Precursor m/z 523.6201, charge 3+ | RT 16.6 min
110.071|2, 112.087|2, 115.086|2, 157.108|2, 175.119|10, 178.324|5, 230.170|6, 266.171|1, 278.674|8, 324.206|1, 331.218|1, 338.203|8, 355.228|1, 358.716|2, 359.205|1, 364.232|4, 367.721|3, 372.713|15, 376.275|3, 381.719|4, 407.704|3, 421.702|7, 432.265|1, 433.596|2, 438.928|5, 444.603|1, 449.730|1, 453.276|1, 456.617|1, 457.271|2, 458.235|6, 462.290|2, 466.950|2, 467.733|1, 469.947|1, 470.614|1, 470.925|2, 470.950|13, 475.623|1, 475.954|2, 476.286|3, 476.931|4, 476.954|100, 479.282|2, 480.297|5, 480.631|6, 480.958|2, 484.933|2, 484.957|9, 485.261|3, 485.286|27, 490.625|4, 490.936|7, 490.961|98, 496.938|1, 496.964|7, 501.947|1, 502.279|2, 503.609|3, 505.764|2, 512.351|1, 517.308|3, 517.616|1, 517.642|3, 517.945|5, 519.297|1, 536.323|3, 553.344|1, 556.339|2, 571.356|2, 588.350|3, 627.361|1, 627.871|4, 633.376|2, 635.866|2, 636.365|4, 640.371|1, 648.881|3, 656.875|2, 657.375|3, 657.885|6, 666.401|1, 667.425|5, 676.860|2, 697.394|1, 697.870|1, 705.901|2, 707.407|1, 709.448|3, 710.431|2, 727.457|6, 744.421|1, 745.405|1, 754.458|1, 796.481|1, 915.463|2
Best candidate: (tmt)-TTSRS(ph)PVLSRR
Match probability: 0.99
Molecular formula: C59[13C]4H115N21[15N]O22P
Calculated monoisotopic mass: 1567.8398 Da
Share of listed intensity explained: 36%
Bond coverage: 7 of 10
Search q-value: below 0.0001
Neutral mass: 1567.838 Da
Ion assignments:
precursor-H3PO4+++: 490.961
b5-H3PO4++: 372.713
y1: 175.119
b4++: 338.203
b5++: 421.702
y6: 727.457
whole tag: 230.170
precursor-NH3+++: 517.945
y6++: 364.232
b10-H3PO4++: 648.881
y6-H2O: 709.448
imm R-NH3: 112.087
y6-NH3: 710.431
y1-H2O: 157.108
int. PVLSR: 553.344
b10++: 697.870
b5-H3PO4: 744.421
b3: 519.297
precursor-H2O+++: 517.616
y6-H2O++: 355.228
b2: 432.265
b1: 331.218
y4++: 266.171
y7-H3PO4: 796.481

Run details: Organism of origin: Mus musculus. Sample details: strain: C57BL/6J; material: quadriceps muscle; extract: TiO2 phosphopeptide enrichment (acetyl-lysine flow-through); sex: female; mixed groups: young, aged, aged + Corylin, pooled reference. Enzyme used for proteolysis: trypsin. What were the spectra measured on? Orbitrap Fusion Lumos.